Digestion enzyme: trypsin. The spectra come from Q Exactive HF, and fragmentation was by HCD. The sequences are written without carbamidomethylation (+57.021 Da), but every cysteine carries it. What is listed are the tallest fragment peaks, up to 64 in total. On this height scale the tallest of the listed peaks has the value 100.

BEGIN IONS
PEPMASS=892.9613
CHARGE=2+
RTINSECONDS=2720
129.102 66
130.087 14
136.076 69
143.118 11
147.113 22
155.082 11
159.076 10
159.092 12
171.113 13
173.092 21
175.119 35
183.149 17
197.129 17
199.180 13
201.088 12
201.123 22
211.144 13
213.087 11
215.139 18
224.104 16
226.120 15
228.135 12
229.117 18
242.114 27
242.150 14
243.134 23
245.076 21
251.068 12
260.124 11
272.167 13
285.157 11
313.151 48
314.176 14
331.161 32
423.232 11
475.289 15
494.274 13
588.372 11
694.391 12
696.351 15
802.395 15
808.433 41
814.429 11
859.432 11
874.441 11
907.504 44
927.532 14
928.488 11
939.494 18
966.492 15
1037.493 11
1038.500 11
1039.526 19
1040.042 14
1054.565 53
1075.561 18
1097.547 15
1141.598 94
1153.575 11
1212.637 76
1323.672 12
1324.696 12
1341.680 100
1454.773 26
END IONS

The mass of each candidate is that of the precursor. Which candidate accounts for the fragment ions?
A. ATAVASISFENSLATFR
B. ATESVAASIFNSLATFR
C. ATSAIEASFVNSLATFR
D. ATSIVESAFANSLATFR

ATSAIEASFVNSLATFR, candidate C. A count of matched b and y ions gives 6 for A, 6 for B, 14 for C and 7 for D.

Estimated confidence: 0.99
Peak annotations:
y1: 175.119
y3: 423.232
y4: 494.274
y6: 694.391
y7: 808.433
y8: 907.504
y9: 1054.565
y10: 1141.598
y11: 1212.637
y12: 1341.680
y13: 1454.773
b2: 173.092
b3: 260.124
b4: 331.161
y12-H2O: 1323.672
b2-H2O: 155.082
b3-H2O: 242.114
b4-H2O: 313.151
internal SA: 159.076
internal EA: 201.088
internal SL: 201.123
internal IE-CO: 215.139
internal IE: 243.134